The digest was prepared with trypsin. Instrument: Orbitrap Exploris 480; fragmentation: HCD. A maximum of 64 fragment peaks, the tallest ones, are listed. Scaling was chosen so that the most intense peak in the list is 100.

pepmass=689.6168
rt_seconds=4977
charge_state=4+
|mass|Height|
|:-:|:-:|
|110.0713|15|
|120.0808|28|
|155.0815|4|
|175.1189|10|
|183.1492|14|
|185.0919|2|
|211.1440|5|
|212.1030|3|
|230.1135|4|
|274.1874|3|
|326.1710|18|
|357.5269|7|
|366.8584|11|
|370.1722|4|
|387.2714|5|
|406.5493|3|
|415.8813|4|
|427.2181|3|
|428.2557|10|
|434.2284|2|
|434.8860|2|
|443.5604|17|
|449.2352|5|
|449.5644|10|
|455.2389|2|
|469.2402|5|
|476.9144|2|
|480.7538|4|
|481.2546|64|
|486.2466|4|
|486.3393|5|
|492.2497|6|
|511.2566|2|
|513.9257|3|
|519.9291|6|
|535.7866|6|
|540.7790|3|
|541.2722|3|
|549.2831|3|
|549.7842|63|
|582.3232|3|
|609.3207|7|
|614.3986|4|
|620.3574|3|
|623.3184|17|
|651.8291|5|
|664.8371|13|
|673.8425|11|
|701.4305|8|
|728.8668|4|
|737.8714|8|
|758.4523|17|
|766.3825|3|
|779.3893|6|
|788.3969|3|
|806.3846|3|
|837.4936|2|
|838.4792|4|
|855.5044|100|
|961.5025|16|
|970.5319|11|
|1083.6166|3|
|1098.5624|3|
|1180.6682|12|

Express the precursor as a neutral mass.
2754.438 Da, the result of (m/z minus 1.00728) times 4.

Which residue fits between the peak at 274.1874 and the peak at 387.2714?
The residue mass of leucine or isoleucine (L/I) is 113.0841, which matches the gap of 113.0840.

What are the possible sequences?
1) (+304.21)-RGEQADHFTQTPLDPGSQVLVR (confident)

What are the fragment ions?
110.0713 (H immonium), 120.0808 (F immonium), 155.0815 (int. PG), 175.1189 (y1), 183.1492 (int. PL-CO), 211.1440 (int. PL), 212.1030 (int. TQ-H2O), 230.1135 (int. TQ), 274.1874 (y2), 326.1710 (int. PLD), 366.8584 (b7+++), 370.1722 (int. PGSQ), 387.2714 (y3), 415.8813 (b8+++), 427.2181 (int. TPLD), 428.2557 (y8++), 449.5644 (b9+++), 469.2402 (int. PGSQV), 481.2546 (b6++), 486.3393 (y4), 492.2497 (b10+++), 540.7790 (b7-H2O++), 541.2722 (b7-NH3++), 549.7842 (b7++), 582.3232 (y11-NH3++), 614.3986 (y5), 623.3184 (b8++), 664.8371 (b9-H2O++), 673.8425 (b9++), 701.4305 (y6), 728.8668 (b10-H2O++), 737.8714 (b10++), 758.4523 (y7), 779.3893 (b11-H2O++), 788.3969 (b11++), 837.4936 (y8-H2O), 838.4792 (y8-NH3), 855.5044 (y8), 961.5025 (b6), 970.5319 (y9), 1083.6166 (y10), 1098.5624 (b7), 1180.6682 (y11)

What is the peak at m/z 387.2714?
The peak at m/z 387.2714 is the ion y3, which here means the last 3 residues (LVR), charge 1+.

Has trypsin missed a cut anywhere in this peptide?
It contains 1, located after R1.

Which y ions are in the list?
y1, y2, y3, y4, y5, y6, y7, y8, y9, y10 and y11.

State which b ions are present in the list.
b6, b7, b8, b9, b10 and b11.